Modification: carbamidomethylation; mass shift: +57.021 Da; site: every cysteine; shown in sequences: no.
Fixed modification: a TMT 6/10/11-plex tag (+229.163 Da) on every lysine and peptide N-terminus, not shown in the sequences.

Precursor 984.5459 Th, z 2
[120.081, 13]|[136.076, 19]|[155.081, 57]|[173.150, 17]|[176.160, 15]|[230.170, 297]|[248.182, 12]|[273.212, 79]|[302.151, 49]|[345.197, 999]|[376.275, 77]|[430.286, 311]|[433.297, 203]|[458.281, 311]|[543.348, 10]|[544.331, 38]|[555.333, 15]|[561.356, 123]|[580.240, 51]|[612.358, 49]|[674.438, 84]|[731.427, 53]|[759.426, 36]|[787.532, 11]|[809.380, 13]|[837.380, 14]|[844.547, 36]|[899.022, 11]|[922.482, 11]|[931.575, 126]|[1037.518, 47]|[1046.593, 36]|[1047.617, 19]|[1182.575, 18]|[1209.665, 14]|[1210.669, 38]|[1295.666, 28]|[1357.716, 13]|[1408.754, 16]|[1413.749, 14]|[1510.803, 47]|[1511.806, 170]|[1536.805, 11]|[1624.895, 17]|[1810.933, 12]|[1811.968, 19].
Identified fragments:
y1 +K 376.28
y2 +G 433.30
y3 +Q 561.36
y4 +L 674.44
y5 +L 787.53
y6 +G 844.55
y7 +S 931.58
y8 +D 1046.59
y9 +Y 1209.67
y11 +GF 1413.75
y12 +P 1510.80
b1 +D 345.20
b2 +I 458.28
b3 +P 555.33
b4 +G 612.36
b5 +F 759.43
b6 +Y 922.48
b7 +D 1037.52
y3-H2O 543.35
y3-NH3 544.33
a2 430.29
a5 731.43
int. PG 155.08
int. PGF 302.15
int. PGFYD 580.24
Imm-F 120.08
Imm-Y 136.08
intact tag 230.17
Peptide call: DIPGFYDSGLLQGK
Confidence: 99%
Elemental formula: C85[13C]8H144N18[15N]2O26; Explained intensity: 86%; Cleavages seen: 13 of 13; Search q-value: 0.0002; Protein match: Ribosyldihydronicotinamide dehydrogenase [quinone] (NQO2, P16083); Residues: 128-141; Organism: Homo sapiens; Neutral mass: 1967.077 Da; Stretches of unproven order: none

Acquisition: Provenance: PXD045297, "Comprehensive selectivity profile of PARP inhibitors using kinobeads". The specimen is from Homo sapiens. Kinobeads competition pull-down with PARP inhibitors (olaparib, talazoparib, niraparib) in a lysate mix of human cell lines and placenta, in a 9-point dose-response with TMT quantification. The aim is to find kinase off-targets of each inhibitor. Recorded for this sample: material: lysate mix of HEK293, K-562, HepG2 cells and placenta; method: kinobeads pull-down, TMT labelled. Digest: trypsin.